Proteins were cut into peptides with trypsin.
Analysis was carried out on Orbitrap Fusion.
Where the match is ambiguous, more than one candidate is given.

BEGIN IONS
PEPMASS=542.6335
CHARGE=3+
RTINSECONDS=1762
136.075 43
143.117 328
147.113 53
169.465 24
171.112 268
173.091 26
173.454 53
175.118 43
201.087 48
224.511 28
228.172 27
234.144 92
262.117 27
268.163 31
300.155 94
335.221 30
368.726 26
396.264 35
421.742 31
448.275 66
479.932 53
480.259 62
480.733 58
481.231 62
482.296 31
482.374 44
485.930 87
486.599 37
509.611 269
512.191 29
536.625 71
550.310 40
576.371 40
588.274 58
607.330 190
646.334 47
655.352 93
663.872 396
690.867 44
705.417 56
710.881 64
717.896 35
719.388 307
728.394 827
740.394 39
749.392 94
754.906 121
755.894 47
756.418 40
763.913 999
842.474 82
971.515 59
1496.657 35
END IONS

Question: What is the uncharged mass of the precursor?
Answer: The neutral mass is 1624.879 Da, from (m/z − 1.00728) × 3.

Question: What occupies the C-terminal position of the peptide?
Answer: Lysine (K)

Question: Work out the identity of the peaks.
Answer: y1 147.113; y2 234.144; y4 448.275; y5 576.371; y6 705.417; y7 842.474; y7 2+ 421.742; y8 971.515; y9 2+ 550.310; y10 2+ 607.330; y11 2+ 663.872; y12 2+ 728.394; y12 3+ 485.930; y13 2+ 763.913; y13 3+ 509.611; b2 171.112; b3 300.155; b13 2+ 740.394; y12-H2O 2+ 719.388; y13-H2O 2+ 754.906; a2 143.117; prec-H2O 3+ 536.625; internal AE-CO 173.091; internal AE 201.087

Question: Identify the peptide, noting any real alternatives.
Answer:
1) VAELNKEHEKTLSK | almost certain, 99%